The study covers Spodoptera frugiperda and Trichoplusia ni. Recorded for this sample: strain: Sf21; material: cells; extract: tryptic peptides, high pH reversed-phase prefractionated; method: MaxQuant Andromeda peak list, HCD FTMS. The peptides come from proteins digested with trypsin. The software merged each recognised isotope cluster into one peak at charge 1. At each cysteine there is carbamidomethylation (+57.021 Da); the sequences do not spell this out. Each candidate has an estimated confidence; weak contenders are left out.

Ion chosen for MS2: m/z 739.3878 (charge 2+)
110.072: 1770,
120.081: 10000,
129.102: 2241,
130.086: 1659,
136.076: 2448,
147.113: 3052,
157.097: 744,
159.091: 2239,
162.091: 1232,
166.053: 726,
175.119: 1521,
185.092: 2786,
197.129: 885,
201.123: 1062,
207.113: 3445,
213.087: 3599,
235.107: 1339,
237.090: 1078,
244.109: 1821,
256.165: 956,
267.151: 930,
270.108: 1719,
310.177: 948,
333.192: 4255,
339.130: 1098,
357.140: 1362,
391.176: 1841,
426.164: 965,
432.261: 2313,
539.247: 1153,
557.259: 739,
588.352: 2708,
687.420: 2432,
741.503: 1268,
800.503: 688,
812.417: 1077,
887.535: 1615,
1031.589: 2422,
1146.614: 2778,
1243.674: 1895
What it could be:
  FSPDGSSIVGVVWK (prob. 99%)
Modifications: none
Molecular formula: C69H104N16O20
Calculated monoisotopic mass: 1476.7613 Da
Error: -0.2 ppm
Backbone bonds with an ion: 10 of 13
Ion assignments:
120.08  imm. F
129.10  y_1-H2O
130.09  y_1-NH3
147.11  y_1
157.10  int(VG)
159.09  imm. W
185.09  int(SP)
201.12  int(SI)
207.11  a_2
213.09  int(PD)
235.11  b_2
256.17  int(VGV)
270.11  int(PDG)
333.19  y_2
357.14  int(SPDG)
432.26  y_3
557.26  int(PDGSSI)
588.35  y_5
687.42  y_6
800.50  y_7
887.54  y_8
1031.59  y_10
1146.61  y_11
1243.67  y_12